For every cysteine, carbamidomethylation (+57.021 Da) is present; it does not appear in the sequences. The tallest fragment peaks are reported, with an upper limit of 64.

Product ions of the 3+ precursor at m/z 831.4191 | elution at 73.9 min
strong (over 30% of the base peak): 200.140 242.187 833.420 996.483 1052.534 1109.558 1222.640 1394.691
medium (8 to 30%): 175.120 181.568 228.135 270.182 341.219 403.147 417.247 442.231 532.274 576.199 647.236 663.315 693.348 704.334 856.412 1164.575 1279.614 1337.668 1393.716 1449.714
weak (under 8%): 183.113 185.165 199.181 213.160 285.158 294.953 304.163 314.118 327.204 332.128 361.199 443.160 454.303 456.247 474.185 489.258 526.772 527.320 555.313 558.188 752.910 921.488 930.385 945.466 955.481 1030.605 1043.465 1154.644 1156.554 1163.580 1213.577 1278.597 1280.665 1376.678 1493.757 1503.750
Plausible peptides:
1) NLILTDGENENK[Acetyl]LYK[Acetyl]MDIER [0.90]
Mods: acetylation on K12 and acetylation on K15; Formula: C107H174N28O38S; Share of listed intensity explained: 32%; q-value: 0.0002; From protein: Vacuolar import and degradation protein 27 (VID27, P40157); Protein positions: 482-501; Protein's organism: Saccharomyces cerevisiae; Observed mass: 2491.235 Da
Annotated peaks: 175.12 is y1 | 200.14 is a2 | 228.14 is b2 | 285.16 is internal NK[Acetyl] | 304.16 is y2 | 341.22 is b3 | 403.15 is internal TDGE | 417.25 is y3 | 454.30 is b4 | 532.27 is y4 | 663.32 is y5 | 833.42 is y6 | 996.48 is y7 | 1213.58 is b11 | 1393.72 is y10

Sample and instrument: Species of origin: Saccharomyces cerevisiae. The sample: material: cells; medium: medium lacking leucine and uracil. Proteins were subjected to digestion with trypsin. Note that the data were acquired on Orbitrap Eclipse with HCD fragmentation.